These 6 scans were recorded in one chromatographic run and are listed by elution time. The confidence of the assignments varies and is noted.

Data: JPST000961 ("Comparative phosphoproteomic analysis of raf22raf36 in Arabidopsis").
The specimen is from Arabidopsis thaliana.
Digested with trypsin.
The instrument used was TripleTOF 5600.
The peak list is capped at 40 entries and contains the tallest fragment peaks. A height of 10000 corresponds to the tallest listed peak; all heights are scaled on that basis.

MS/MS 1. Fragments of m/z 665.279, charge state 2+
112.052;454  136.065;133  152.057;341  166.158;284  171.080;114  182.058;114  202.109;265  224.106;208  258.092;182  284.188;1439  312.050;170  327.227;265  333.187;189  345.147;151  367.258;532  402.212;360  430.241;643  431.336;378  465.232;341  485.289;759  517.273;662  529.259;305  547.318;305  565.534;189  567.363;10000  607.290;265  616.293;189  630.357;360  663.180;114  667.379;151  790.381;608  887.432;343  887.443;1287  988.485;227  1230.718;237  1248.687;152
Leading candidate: SSS[+79.9663]TPC[+57.0215]LSPTGR (0.75); alternatively SSST[+79.9663]PC[+57.0215]LSPTGR (0.15); alternatively S[+79.9663]SSTPC[+57.0215]LSPTGR (0.10)
Neutral mass: 1328.543 Da
Peak annotations (first sequence):
- y3, 333.19
- y4, 430.24
- y5, 517.27
- y6, 630.36
- y7, 790.38
- y8, 887.44
- y9, 988.49
- y10-H3PO4^2, 529.26
- b4-H3PO4, 345.15
- precursor-H3PO4^2, 616.29

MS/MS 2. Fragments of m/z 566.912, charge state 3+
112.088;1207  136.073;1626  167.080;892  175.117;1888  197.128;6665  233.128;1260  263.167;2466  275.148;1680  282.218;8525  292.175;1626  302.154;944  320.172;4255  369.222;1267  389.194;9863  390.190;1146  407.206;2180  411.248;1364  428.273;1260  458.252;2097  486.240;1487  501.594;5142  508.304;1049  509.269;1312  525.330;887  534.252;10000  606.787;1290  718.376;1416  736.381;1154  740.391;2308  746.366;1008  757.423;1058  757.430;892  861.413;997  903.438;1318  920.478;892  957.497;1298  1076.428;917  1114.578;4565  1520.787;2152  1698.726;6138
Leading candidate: RYS[+79.9663]PPYYS[+79.9663]PPRR (0.99)
Modifications: phosphorylation on S3 and phosphorylation on S8
Theoretical neutral mass: 1697.7117 Da
Bonds covered: 5 of 11
Neutral mass: 1697.714 Da
Peak annotations:
- y1, 175.12
- y3, 428.27
- y4, 525.33
- y4^2, 263.17
- y9^2, 606.79
- b2, 320.17
- y3-NH3, 411.25
- y4-NH3, 508.30
- y6-H3PO4, 757.42
- y7-H3PO4, 920.48
- y8-H3PO4^2, 509.27
- y9-H3PO4, 1114.58
- b3-H3PO4, 389.19
- b4-H3PO4, 486.24
- b6-H3PO4, 746.37
- b8-H3PO4, 1076.43
- a2, 292.18
- precursor-H3PO4^3, 534.25
- precursor, 1698.73
- immonium R-NH3, 112.09
- immonium Y, 136.07

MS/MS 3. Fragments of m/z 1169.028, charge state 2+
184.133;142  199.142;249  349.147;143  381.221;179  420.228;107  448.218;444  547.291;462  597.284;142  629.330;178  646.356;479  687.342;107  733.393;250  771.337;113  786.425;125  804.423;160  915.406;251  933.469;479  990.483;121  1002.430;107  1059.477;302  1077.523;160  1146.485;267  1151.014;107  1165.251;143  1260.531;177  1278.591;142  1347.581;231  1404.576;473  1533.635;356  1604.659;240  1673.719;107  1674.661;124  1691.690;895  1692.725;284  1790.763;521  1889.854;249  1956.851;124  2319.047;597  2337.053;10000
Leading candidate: AYNVVVSAEGSNSGSGSSSSEAYK (0.99)
Modifications: none
Theoretical neutral mass: 2336.0404 Da
Bonds covered: 16 of 23
Neutral mass: 2336.041 Da
Peak annotations:
- y5, 597.28
- y7, 771.34
- y9, 915.41
- y10, 1002.43
- y11, 1059.48
- y12, 1146.49
- y13, 1260.53
- y14, 1347.58
- y15, 1404.58
- y16, 1533.64
- y17, 1604.66
- y18, 1691.69
- y19, 1790.76
- y20, 1889.85
- b3, 349.15
- b4, 448.22
- b5, 547.29
- b6, 646.36
- b7, 733.39
- b8, 804.42
- b9, 933.47
- b10, 990.48
- b11, 1077.52
- b13, 1278.59
- b21, 1956.85
- y18-H2O, 1673.72
- y18-NH3, 1674.66
- b6-NH3, 629.33
- b8-H2O, 786.43
- precursor, 2337.05

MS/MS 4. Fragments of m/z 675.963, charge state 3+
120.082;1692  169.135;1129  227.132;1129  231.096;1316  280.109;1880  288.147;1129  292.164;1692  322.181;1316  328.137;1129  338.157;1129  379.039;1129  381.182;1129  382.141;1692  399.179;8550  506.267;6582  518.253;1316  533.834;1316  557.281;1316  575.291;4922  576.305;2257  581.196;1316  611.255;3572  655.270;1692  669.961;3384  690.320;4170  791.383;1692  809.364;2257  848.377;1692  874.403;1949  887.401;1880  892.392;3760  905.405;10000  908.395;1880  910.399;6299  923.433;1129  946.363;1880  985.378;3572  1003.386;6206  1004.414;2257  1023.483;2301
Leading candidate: FNHPDPTTIGGTDS[+79.9663]PSFR (0.98)
Modifications: phosphorylation on S14
Theoretical neutral mass: 2024.8629 Da
Bonds covered: 8 of 17
Neutral mass: 2024.867 Da
Peak annotations:
- y2, 322.18
- y4, 506.27
- y8, 946.36
- y9, 1003.39
- b3, 399.18
- b5, 611.26
- b7, 809.36
- b8, 910.40
- b9, 1023.48
- y5-H3PO4, 575.29
- y5-H2O, 655.27
- y5-H3PO4^2, 288.15
- y5-H2O^2, 328.14
- y6-H3PO4, 690.32
- y7-H3PO4, 791.38
- y8-H3PO4, 848.38
- y9-H3PO4, 905.41
- y9-H2O, 985.38
- b8-H2O, 892.39
- precursor-H2O^3, 669.96
- immonium F, 120.08

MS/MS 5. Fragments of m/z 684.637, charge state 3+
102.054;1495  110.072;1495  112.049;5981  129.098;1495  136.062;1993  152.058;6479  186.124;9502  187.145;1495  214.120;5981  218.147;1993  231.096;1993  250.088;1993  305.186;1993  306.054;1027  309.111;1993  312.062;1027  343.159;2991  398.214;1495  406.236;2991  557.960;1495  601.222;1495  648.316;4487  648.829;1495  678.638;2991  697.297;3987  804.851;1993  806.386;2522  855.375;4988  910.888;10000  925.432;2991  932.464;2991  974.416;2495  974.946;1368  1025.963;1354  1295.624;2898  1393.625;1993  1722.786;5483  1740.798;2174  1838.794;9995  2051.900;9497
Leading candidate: NVETNTPEHVS[+79.9663]QTETSAK (0.50); alternatively NVETNTPEHVSQT[+79.9663]ETSAK (0.35)
Neutral mass: 2050.889 Da
Peak annotations (first sequence):
- y2, 218.15
- y3, 305.19
- y4, 406.24
- y12, 1393.63
- y12^2, 697.30
- y14^2, 804.85
- y15^2, 855.38
- y16, 1838.79
- b2, 214.12
- b3, 343.16
- y9-H3PO4, 932.46
- y12-H3PO4, 1295.62
- y12-H3PO4^2, 648.32
- y15-H3PO4^2, 806.39
- y16-H3PO4, 1740.80
- y16-H2O^2, 910.89
- a2, 186.12
- precursor-H2O^3, 678.64
- precursor, 2051.90
- immonium H, 110.07

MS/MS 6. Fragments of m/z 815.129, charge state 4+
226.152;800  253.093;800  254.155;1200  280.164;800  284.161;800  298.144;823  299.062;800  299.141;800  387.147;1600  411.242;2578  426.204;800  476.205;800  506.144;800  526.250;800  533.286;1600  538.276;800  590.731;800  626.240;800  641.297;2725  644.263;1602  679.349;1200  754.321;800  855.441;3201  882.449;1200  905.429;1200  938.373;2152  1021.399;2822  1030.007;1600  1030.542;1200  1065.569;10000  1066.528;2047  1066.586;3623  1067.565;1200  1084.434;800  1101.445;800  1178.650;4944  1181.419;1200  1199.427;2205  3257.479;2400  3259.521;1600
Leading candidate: ESDRSS[+79.9663]PVTC[+57.0215]PEASADGPGVLPITIDDHVR (0.60); alternatively ESDRS[+79.9663]SPVTC[+57.0215]PEASADGPGVLPITIDDHVR (0.15); alternatively ES[+79.9663]DRSSPVTC[+57.0215]PEASADGPGVLPITIDDHVR (0.10)
Neutral mass: 3256.487 Da
Peak annotations (first sequence):
- y3, 411.24
- y5, 641.30
- y7, 855.44
- y9, 1065.57
- y9^2, 533.29
- y10, 1178.65
- y20^2, 1030.01
- b8, 938.37
- b10, 1199.43
- b6-H3PO4, 644.26
- b9-H2O, 1021.40
- b10-H3PO4, 1101.45
- b10-H2O, 1181.42
- precursor, 3257.48
- int DH, 253.09